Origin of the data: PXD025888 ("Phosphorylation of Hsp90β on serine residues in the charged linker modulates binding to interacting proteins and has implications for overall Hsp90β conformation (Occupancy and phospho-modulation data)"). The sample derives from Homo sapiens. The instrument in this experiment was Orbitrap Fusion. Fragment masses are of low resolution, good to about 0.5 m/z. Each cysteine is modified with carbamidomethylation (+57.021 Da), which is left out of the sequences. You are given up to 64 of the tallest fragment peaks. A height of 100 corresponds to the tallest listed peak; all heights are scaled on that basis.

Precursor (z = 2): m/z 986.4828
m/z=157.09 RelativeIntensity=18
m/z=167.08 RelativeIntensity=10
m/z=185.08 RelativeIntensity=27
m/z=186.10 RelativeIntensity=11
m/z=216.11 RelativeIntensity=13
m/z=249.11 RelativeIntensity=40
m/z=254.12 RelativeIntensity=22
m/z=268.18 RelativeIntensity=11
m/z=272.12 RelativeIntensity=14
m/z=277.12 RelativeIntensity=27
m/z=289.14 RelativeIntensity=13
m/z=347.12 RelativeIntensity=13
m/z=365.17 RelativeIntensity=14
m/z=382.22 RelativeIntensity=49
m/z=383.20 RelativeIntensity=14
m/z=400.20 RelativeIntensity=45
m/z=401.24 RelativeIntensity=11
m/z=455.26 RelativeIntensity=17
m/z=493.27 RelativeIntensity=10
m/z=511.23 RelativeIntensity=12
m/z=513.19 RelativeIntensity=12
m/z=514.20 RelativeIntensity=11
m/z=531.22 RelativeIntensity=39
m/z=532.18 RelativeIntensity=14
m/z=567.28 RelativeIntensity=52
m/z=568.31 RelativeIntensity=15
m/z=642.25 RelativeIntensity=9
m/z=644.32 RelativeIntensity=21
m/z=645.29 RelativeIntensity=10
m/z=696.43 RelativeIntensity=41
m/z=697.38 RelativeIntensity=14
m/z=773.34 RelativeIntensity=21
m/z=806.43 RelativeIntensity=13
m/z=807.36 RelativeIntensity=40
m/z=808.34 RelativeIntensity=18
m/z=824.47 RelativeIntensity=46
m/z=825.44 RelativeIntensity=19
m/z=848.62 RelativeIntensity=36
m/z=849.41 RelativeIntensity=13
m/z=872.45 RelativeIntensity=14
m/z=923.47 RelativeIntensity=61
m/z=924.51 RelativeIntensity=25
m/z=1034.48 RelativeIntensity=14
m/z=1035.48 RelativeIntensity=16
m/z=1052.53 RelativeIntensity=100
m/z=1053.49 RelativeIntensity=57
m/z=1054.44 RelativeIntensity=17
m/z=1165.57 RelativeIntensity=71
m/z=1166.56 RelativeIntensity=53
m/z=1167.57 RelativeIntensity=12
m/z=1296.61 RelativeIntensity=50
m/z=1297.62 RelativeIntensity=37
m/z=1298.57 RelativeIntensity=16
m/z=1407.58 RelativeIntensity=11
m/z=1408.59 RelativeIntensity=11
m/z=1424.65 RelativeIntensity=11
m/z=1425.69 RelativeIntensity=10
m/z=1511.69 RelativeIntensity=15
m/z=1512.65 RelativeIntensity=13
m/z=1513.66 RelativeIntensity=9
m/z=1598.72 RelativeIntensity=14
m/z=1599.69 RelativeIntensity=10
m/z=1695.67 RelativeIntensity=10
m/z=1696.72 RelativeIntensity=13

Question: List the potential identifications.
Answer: FEPSSQMIEVQEGQNLK(+8.01)
Posterior probability: 99%

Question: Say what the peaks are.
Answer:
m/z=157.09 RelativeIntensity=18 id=unassigned
m/z=167.08 RelativeIntensity=10 id=unassigned
m/z=185.08 RelativeIntensity=27 id=unassigned
m/z=186.10 RelativeIntensity=11 id=unassigned
m/z=216.11 RelativeIntensity=13 id=unassigned
m/z=249.11 RelativeIntensity=40 id=a2
m/z=254.12 RelativeIntensity=22 id=unassigned
m/z=268.18 RelativeIntensity=11 id=y2
m/z=272.12 RelativeIntensity=14 id=unassigned
m/z=277.12 RelativeIntensity=27 id=b2
m/z=289.14 RelativeIntensity=13 id=unassigned
m/z=347.12 RelativeIntensity=13 id=unassigned
m/z=365.17 RelativeIntensity=14 id=y3-17
m/z=382.22 RelativeIntensity=49 id=y3
m/z=383.20 RelativeIntensity=14 id=y3 M+1
m/z=400.20 RelativeIntensity=45 id=unassigned
m/z=401.24 RelativeIntensity=11 id=unassigned
m/z=455.26 RelativeIntensity=17 id=unassigned
m/z=493.27 RelativeIntensity=10 id=y4-17
m/z=511.23 RelativeIntensity=12 id=unassigned
m/z=513.19 RelativeIntensity=12 id=unassigned
m/z=514.20 RelativeIntensity=11 id=unassigned
m/z=531.22 RelativeIntensity=39 id=unassigned
m/z=532.18 RelativeIntensity=14 id=unassigned
m/z=567.28 RelativeIntensity=52 id=y5
m/z=568.31 RelativeIntensity=15 id=y5 M+1
m/z=642.25 RelativeIntensity=9 id=unassigned
m/z=644.32 RelativeIntensity=21 id=unassigned
m/z=645.29 RelativeIntensity=10 id=unassigned
m/z=696.43 RelativeIntensity=41 id=y6
m/z=697.38 RelativeIntensity=14 id=y6 M+1
m/z=773.34 RelativeIntensity=21 id=unassigned
m/z=806.43 RelativeIntensity=13 id=y7-18
m/z=807.36 RelativeIntensity=40 id=b7
m/z=808.34 RelativeIntensity=18 id=b7 M+1
m/z=824.47 RelativeIntensity=46 id=y7
m/z=825.44 RelativeIntensity=19 id=y7 M+1
m/z=848.62 RelativeIntensity=36 id=y15^2
m/z=849.41 RelativeIntensity=13 id=unassigned
m/z=872.45 RelativeIntensity=14 id=unassigned
m/z=923.47 RelativeIntensity=61 id=y8
m/z=924.51 RelativeIntensity=25 id=y8 M+1
m/z=1034.48 RelativeIntensity=14 id=y9-18
m/z=1035.48 RelativeIntensity=16 id=y9-17
m/z=1052.53 RelativeIntensity=100 id=y9
m/z=1053.49 RelativeIntensity=57 id=y9 M+1
m/z=1054.44 RelativeIntensity=17 id=unassigned
m/z=1165.57 RelativeIntensity=71 id=y10
m/z=1166.56 RelativeIntensity=53 id=y10 M+1
m/z=1167.57 RelativeIntensity=12 id=unassigned
m/z=1296.61 RelativeIntensity=50 id=y11
m/z=1297.62 RelativeIntensity=37 id=y11 M+1
m/z=1298.57 RelativeIntensity=16 id=unassigned
m/z=1407.58 RelativeIntensity=11 id=y12-17
m/z=1408.59 RelativeIntensity=11 id=y12-17 M+1
m/z=1424.65 RelativeIntensity=11 id=y12
m/z=1425.69 RelativeIntensity=10 id=y12 M+1
m/z=1511.69 RelativeIntensity=15 id=y13
m/z=1512.65 RelativeIntensity=13 id=y13 M+1
m/z=1513.66 RelativeIntensity=9 id=unassigned
m/z=1598.72 RelativeIntensity=14 id=y14
m/z=1599.69 RelativeIntensity=10 id=y14 M+1
m/z=1695.67 RelativeIntensity=10 id=unassigned
m/z=1696.72 RelativeIntensity=13 id=unassigned

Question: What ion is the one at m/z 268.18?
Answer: m/z 268.18 represents y2, namely the last 2 residues (LK), charge 1+.

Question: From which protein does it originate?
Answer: BOS complex subunit NOMO1 (NOMO1, Q15155), residues 935 to 951 (not unique: other genes encoding it, 2).